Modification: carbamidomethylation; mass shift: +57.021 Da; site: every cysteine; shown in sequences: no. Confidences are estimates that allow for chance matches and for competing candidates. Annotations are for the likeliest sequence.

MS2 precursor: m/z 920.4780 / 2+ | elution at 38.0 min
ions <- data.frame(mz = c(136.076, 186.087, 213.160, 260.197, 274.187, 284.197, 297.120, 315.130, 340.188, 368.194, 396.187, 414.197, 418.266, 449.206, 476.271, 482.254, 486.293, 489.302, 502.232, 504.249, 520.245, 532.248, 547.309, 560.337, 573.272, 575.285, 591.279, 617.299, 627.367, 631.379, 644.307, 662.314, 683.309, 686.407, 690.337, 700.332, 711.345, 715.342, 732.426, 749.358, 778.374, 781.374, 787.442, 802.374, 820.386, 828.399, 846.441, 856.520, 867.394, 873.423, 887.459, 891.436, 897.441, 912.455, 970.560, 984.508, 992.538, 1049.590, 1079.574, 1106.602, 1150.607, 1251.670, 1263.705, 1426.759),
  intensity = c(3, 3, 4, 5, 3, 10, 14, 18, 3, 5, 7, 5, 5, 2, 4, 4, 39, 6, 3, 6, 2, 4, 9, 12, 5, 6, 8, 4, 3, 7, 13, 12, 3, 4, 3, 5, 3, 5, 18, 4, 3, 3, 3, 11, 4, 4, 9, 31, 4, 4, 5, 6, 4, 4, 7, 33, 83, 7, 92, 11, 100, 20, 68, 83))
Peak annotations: 1150.607 [y12+], 1079.574 [y11+], 992.538 [y10+], 1426.759 [y14+], 1263.705 [y13+], 732.426 [y8+], 315.130 [b3+], 297.120 [b3-H2O+], 560.337 [y6+], 631.379 [y7+], 396.187 [b4-H2O+], 575.285 [PYTAAA internal], 489.302 [y5+], 414.197 [b4+], 418.266 [y4+], 260.197 [y2+], 690.337 [b6+], 136.076 [immonium Y], 186.087 [GQ internal], 449.206 [SPYT internal]
Peptide call: EGQVYLASPYTAAASALK
Estimated probability: 0.99
Molecular formula: C83H130N20O27; Theoretical neutral mass: 1838.9414 Da; Matched intensity: 61%; Bonds covered: 12 of 17; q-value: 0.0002; Neutral mass: 1838.941 Da; Residues the ladder does not order: E1-Q3, P9-Y10, S15-A16, L17-K18

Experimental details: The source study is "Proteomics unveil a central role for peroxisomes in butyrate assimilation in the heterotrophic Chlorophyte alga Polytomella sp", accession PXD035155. Sample origin: Polytomella sp. SAG 198.80. Recorded for this sample: strain: SAG 198.80; material: cells; medium: HBP medium with butyrate (1 gC/L); time: exponential growth phase. Proteins were subjected to digestion with trypsin. Which instrument? Q Exactive HF.